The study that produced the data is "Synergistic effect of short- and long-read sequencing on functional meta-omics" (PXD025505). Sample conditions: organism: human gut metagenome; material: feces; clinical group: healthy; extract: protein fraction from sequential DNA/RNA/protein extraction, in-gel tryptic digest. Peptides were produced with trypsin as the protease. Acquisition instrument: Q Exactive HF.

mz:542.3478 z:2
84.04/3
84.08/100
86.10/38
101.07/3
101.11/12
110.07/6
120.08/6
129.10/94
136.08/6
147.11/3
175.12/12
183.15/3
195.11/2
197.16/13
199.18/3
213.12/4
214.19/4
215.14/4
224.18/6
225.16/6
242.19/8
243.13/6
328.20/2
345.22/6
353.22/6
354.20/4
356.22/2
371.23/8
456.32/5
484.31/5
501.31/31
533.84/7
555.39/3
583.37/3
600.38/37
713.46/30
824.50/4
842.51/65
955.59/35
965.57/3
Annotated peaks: y1 at 175.12, y3 at 345.22, y5 at 501.31, y6 at 600.38, y7 at 713.46, y8 at 842.51, y9 at 955.59, b2 at 242.19, b3 at 371.23, b4 at 484.31, y3-NH3 at 328.20, y8-H2O at 824.50, b2-H2O at 224.18, b2-NH3 at 225.16, b3-H2O at 353.22, b3-NH3 at 354.20, a1 at 101.11, a2 at 214.19, a4 at 456.32, prec-NH3²⁺ at 533.84, LE-CO internal at 215.14, LE internal at 243.13, LEI internal at 356.22, imm E-H2O at 84.04, imm K-NH3 at 84.08, imm L/I at 86.10
Possible peptides:
1) KLEIVGVGLR (prob. 99%)
Modified residues: none; Theoretical neutral mass: 1082.6812 Da; Error: -0.1 ppm; Share of listed intensity explained: 75%; Backbone bonds with an ion: 7 of 9; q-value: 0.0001; Neutral mass: 1082.681 Da; Residues whose order the peaks leave open: G6-V7, G8-L9